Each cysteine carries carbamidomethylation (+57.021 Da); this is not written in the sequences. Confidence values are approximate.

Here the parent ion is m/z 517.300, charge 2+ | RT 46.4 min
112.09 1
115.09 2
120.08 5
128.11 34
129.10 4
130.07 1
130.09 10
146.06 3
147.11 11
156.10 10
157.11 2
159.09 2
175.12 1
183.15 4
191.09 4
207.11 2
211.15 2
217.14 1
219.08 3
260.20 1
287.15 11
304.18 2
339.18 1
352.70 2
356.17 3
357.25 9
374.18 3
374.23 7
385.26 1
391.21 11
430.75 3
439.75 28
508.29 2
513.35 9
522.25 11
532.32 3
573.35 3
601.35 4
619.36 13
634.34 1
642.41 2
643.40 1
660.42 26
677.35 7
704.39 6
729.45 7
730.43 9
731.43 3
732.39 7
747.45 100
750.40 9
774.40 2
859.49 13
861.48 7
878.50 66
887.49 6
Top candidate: (ac)-LMSFRPIK - secure, 99%
Mods: acetylation on the N-terminus; Monoisotopic mass: 1032.5790 Da; Protein: Beta-crystallin B1 (CRYBB1, P53674); Position in protein: 136-143; Organism: Homo sapiens; Residues whose order the peaks leave open: none
Explained peaks:
112.09: imm. R-NH3
120.08: imm. F
128.11: a1
129.10: y1-H2O
130.09: y1-NH3
147.11: y1
156.10: b1
183.15: int(PI-CO)
191.09: int(MS-CO)
211.15: int(PI)
219.08: int(MS)
260.20: y2
287.15: b2
304.18: int(FR)
339.18: b5++
356.17: b3-H2O
357.25: y3
374.18: b3
374.23: y6++
391.21: int(SFR)
430.75: y7-H2O++
439.75: y7++
508.29: parent-H2O++
513.35: y4
522.25: int(MSFR)
643.40: y5-NH3
660.42: y5
677.35: b5
729.45: y6-H2O
730.43: y6-NH3
747.45: y6
774.40: b6
859.49: a7
861.48: y7-NH3
878.50: y7
887.49: b7

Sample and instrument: This sample is of Homo sapiens origin. Peptides were produced with trypsin as the protease. Fragmented by HCD.